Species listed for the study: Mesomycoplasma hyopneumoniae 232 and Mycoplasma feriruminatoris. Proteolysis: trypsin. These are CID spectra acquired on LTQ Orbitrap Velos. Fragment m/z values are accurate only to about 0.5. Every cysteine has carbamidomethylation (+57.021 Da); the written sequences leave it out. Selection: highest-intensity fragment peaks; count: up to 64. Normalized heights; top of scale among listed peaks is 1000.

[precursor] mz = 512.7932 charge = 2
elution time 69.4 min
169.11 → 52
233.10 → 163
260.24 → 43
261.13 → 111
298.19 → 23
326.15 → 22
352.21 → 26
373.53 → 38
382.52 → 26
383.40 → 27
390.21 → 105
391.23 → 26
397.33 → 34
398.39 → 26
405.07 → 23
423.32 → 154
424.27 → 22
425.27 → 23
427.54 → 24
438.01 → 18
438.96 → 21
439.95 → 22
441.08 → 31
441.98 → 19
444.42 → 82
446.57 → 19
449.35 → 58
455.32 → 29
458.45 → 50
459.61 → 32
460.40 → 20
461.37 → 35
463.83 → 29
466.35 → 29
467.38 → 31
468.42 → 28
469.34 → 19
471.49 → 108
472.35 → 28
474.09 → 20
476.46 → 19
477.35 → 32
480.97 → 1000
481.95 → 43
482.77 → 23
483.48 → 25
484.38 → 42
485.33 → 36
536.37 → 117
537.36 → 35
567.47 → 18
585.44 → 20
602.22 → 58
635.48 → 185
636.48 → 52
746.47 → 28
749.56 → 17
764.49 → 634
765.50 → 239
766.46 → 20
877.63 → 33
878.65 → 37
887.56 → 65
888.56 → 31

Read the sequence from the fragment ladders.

Precursor m/z = 512.7932, charge = 2+, neutral mass = 1023.572 Da.

With water plus a proton (19.018) as the starting point, the y ladder from the C-terminus reads:
y2 260.24: +241.22 = a gap that could be K/Q + L/I
y3 423.32: +163.08 = Y
y4 536.37: +113.05 = L/I
y5 635.48: +99.11 = V
y6 764.49: +129.01 = E
y7 877.63: +113.14 = L/I
Delta (MH+ - last y): 146.95 = maybe F, or M(+15.99)

Reading the b ions from the N-terminus, with a proton (1.007) as the start:
b2 261.13: +260.12 = a gap that could be E + M, or F + L/I, or L/I + M(+15.99), or P + Y
b3 390.21: +129.08 = E
b ion 878.65: +488.44 = an unresolved gap
MH+ - H2O - last b ion: 127.92 = K/Q

Across the two ladders, b 878.65 to the complement of y 260.24: 113.30 = L/I

These steps get as far as [gap 146.95]LEVLYL(K/Q), leaving the gaps open. Read L as L or I.

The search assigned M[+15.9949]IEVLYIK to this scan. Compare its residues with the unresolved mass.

- M[+15.9949]: calculated 147.035, observed 146.95
Whole peptide: calculated 1023.567 Da, measured 1023.572.

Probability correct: 99%
Peak identities:
| m/z | ion |
|---|---|
| 764.49 | y6+ |
| 635.48 | y5+ |
| 233.10 | a2+ |
| 423.32 | y3+ |
| 536.37 | y4+ |
| 261.13 | b2+ |
| 390.21 | b3+ |
| 636.48 | y5+ isotope |
| 260.24 | y2+ |
| 878.65 | b7+ |
| 537.36 | y4+ isotope |
| 877.63 | y7+ |
| 746.47 | y6-H2O+ |
| 391.23 | b3+ isotope |
| 424.27 | y3+ isotope |